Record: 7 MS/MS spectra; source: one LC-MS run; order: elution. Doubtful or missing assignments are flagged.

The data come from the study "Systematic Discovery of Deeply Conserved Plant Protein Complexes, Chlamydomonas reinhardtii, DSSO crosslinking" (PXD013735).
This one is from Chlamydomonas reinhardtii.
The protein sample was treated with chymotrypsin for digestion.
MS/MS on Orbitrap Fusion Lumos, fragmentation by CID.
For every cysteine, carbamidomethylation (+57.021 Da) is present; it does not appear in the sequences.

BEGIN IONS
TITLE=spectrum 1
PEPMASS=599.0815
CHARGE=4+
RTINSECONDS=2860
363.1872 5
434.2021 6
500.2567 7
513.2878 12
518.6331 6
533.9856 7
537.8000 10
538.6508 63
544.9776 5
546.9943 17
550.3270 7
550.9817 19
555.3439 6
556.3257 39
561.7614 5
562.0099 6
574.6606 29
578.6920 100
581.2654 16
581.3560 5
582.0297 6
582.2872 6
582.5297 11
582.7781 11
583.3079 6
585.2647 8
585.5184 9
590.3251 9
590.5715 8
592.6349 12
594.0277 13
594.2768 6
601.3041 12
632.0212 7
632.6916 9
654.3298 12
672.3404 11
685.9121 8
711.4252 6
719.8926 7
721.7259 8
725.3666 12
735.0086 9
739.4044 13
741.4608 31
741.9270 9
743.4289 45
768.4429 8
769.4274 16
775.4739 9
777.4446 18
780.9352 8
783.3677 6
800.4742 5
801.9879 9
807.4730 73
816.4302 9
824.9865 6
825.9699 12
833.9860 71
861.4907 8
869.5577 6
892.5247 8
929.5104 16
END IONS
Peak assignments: 363.1872 -> y7-H2O++, 500.2567 -> y4, 513.2878 -> b14+++, 550.9817 -> b15+++, 574.6606 -> b16+++, 583.3079 -> b6-CH4SO, 601.3041 -> y5, 632.0212 -> b18+++, 654.3298 -> y6-H2O, 672.3404 -> y6, 719.8926 -> b13++, 725.3666 -> y7-H2O, 769.4274 -> b14++, 825.9699 -> b15++, 861.4907 -> b16++
Proposed sequence: TLM(ox)DGLKSRAHVIVIAATNRPN
Est. probability: 90%
Monoisotopic mass: 2392.3009 Da
Bond coverage: 6 of 21
Protein's organism: Chlamydomonas reinhardtii
Observed mass: 2392.297 Da
Order taken from the database: T1-I13, N19-N22

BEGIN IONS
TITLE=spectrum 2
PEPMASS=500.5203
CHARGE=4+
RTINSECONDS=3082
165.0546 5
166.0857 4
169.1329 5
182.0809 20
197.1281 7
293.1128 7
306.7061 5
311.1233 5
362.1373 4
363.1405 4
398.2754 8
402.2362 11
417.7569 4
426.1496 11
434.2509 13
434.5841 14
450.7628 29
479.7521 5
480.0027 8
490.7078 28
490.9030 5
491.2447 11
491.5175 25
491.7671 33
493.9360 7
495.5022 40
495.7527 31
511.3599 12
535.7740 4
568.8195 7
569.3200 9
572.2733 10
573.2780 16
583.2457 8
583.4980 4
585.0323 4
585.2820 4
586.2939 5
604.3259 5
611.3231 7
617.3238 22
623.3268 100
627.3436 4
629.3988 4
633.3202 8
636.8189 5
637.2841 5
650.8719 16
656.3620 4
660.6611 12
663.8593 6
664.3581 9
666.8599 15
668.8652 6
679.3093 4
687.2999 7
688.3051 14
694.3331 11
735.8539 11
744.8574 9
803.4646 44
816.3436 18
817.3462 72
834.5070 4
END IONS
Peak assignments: 306.7061 -> b6++, 398.2754 -> b4, 511.3599 -> b5, 535.7740 -> y9++, 586.2939 -> y10++, 623.3268 -> b17+++, 636.8189 -> y11++, 694.3331 -> y12++, 735.8539 -> y13-H2O++, 744.8574 -> y13++
Proposed sequence: KGVLITDTTMRDAHQSLL
Est. probability: 90%
Monoisotopic mass: 1998.0568 Da
Bond coverage: 7 of 17
Protein's organism: Chlamydomonas reinhardtii
Observed mass: 1998.052 Da
Order taken from the database: K1-L4, M10-L17

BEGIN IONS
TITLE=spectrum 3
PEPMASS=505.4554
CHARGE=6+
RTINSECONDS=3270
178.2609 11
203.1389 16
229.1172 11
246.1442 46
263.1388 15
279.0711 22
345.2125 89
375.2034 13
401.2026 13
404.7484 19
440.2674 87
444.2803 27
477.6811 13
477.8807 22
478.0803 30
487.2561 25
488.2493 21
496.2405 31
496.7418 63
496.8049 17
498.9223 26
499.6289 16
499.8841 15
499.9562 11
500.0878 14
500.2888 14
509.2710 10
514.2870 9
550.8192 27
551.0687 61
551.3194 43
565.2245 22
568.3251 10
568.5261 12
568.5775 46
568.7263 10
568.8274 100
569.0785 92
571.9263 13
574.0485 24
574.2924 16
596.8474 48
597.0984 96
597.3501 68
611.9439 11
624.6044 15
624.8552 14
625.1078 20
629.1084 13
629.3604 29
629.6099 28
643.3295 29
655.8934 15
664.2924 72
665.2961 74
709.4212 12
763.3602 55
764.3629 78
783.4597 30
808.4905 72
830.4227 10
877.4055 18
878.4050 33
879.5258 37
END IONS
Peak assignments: 401.2026 -> b4, 514.2870 -> b5, 643.3295 -> b6, 808.4905 -> y13++
Proposed sequence: TAEVLELAGNAARDNKKNRIVPRHIQL picked at isotope +1
Est. probability: 60%
Observed mass: 3026.689 Da (M+1 peak)

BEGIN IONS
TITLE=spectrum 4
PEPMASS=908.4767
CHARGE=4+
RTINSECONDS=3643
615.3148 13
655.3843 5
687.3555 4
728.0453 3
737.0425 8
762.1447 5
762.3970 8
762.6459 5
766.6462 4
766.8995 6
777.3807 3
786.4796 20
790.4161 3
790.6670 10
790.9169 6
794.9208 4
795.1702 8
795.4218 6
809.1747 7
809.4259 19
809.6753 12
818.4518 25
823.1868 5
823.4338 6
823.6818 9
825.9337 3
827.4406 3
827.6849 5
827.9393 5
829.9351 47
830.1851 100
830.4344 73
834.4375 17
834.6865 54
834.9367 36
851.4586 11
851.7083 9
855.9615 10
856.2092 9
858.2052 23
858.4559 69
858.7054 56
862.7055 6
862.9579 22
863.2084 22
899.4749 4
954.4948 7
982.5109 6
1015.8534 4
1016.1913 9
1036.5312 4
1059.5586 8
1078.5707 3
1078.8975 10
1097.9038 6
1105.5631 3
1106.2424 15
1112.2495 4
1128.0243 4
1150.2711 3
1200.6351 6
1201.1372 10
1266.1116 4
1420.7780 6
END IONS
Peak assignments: 615.3148 -> b11++, 737.0425 -> b21+++, 827.4406 -> y15-NH3++, 827.9393 -> y15-NH3++ 13C, 954.4948 -> b27+++, 1036.5312 -> b20++, 1059.5586 -> b30+++, 1078.5707 -> b31+++, 1078.8975 -> b31+++ 13C, 1112.2495 -> b32+++, 1200.6351 -> y23++, 1201.1372 -> y23++ 13C, 1420.7780 -> y13
Proposed sequence: SAVREERKASDGSVPGFGQLHPRTQGITTLGTIY picked at isotope +2
Est. probability: 60%
Observed mass: 3629.878 Da (M+2 peak)

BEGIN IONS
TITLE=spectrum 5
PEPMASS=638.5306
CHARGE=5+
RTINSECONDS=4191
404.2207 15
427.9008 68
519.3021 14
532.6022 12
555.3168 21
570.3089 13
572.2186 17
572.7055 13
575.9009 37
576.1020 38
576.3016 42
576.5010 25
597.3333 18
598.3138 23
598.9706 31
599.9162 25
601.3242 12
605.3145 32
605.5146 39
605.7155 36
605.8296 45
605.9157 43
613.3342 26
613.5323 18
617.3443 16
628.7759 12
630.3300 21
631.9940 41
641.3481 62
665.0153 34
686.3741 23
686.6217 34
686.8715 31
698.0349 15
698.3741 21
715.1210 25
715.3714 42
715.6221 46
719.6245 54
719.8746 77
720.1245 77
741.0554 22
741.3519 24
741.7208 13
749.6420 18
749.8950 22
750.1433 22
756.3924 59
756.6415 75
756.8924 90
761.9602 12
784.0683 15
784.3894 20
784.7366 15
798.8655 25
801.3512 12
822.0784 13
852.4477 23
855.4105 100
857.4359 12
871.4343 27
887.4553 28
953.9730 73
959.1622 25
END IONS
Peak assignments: 404.2207 -> b12+++, 427.9008 -> b13+++, 570.3089 -> b11++, 598.9706 -> b18+++, 605.8296 -> b12++, 631.9940 -> b19+++, 641.3481 -> b13++, 665.0153 -> b20+++, 698.0349 -> b21+++, 698.3741 -> b21+++ 13C, 741.0554 -> b22+++, 784.0683 -> b23+++, 822.0784 -> b24+++, 887.4553 -> b26+++, 953.9730 -> y17++, 959.1622 -> b28+++
Proposed sequence: KARTKGEEPAAAAPAESEVVVEENPVSKFF picked at isotope +1
Est. probability: 70%
Observed mass: 3187.617 Da (M+1 peak)

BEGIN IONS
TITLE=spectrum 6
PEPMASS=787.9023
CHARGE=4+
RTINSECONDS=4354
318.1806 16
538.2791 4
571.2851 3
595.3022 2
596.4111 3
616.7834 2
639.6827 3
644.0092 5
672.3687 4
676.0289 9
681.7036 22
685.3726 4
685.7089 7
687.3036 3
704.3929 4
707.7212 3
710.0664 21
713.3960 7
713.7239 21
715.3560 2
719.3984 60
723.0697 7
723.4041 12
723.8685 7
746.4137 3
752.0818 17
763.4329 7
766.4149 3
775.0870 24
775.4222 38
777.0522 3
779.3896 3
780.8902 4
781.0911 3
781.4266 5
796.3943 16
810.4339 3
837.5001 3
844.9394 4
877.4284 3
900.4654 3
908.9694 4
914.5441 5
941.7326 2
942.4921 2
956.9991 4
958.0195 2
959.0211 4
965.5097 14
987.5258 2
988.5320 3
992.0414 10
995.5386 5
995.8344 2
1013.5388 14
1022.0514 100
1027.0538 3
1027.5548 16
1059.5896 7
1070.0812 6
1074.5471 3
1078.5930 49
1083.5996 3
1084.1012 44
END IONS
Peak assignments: nothing assigned
Proposed sequence: not identified
Observed mass: 3147.580 Da

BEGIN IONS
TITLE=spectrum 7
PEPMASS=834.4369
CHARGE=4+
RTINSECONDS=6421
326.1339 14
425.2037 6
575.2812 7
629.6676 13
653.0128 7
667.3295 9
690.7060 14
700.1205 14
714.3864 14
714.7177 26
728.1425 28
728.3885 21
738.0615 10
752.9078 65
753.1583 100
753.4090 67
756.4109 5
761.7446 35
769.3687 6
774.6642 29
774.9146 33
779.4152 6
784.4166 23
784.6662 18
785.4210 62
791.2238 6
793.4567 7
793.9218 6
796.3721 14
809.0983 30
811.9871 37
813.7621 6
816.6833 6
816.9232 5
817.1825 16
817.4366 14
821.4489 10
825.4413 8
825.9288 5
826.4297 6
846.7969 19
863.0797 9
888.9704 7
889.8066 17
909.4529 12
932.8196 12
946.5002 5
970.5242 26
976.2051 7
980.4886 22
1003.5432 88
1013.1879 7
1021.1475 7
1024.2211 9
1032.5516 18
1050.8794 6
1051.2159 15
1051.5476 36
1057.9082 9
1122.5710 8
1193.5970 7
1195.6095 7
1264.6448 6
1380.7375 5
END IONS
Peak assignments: 326.1339 -> y3, 425.2037 -> y4, 653.0128 -> b24+++, 667.3295 -> y6, 690.7060 -> b25+++, 714.3864 -> b26+++, 714.7177 -> b26+++ 13C, 738.0615 -> b27+++, 761.7446 -> b28+++, 779.4152 -> b20++, 785.4210 -> b29+++, 796.3721 -> y7, 809.0983 -> b30+++, 846.7969 -> b31+++, 888.9704 -> y18++, 889.8066 -> b32+++, 909.4529 -> y8, 932.8196 -> b33+++, 970.5242 -> b34+++, 980.4886 -> y9, 1003.5432 -> b35+++, 1032.5516 -> b36+++, 1051.5476 -> y10, 1122.5710 -> y11, 1193.5970 -> y12, 1264.6448 -> y13
Proposed sequence: SASGSAGSKAAAAKGAAAAARTAALAAAAALEELVSGY picked at isotope +1
Est. probability: 90%
Monoisotopic mass: 3332.7324 Da
Bond coverage: 14 of 37
Protein's organism: Chlamydomonas reinhardtii
Observed mass: 3333.718 Da (M+1 peak)
Order taken from the database: S1-A20, R21-A24, G37-Y38